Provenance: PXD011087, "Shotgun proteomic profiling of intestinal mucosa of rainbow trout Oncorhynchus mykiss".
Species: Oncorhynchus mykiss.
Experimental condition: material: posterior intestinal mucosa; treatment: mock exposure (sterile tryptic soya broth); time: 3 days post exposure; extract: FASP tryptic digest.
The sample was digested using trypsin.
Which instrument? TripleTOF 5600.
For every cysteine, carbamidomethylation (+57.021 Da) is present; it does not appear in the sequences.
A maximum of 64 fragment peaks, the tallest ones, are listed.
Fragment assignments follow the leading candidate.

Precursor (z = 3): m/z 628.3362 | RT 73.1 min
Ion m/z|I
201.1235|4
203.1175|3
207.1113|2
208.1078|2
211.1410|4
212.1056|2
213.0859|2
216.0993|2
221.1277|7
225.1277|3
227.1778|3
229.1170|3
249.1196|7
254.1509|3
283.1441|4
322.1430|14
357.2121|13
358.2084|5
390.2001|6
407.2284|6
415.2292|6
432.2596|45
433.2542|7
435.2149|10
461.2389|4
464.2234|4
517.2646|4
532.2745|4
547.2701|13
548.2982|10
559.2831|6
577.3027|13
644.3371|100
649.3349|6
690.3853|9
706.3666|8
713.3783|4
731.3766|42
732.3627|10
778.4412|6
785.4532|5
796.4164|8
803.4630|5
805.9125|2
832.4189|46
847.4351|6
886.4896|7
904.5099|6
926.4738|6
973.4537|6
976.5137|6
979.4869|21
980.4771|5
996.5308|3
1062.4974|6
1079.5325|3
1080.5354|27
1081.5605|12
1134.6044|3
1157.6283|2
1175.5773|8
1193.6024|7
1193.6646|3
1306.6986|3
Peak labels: 432.2596 y4 | 644.3371 y6 +PD | 731.3766 y7 +S | 832.4189 y8 +T | 979.4869 y9 +F | 1080.5354 y10 +T | 1193.6024 y11 +L | 1306.6986 y12 +I | 357.2121 b4 | 577.3027 b6 +GY | 690.3853 b7 +I | 803.4630 b8 +L | 904.5099 b9 +T | 358.2084 y3-17 | 415.2292 y4-17 | 805.9125 y15-17^2 | 559.2831 b6-18 | 785.4532 b8-18 | 886.4896 b9-18 | 1134.6044 b11-18 | 201.1235 internal-TV | 213.0859 internal-PD | 227.1778 internal-IL | 322.1430 internal-TGY
Peptide: AAITGYILTFTSPDGTVR
Estimated confidence: secure
Could also be: none in contention
Mods: none
Monoisotopic mass: 1881.9836 Da
Error: +1.7 ppm
Explained intensity: 64%
Bonds covered: 9 of 17
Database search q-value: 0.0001
Residues the ladder does not order: A1-T4, G5-Y6, P13-D14, G15-R18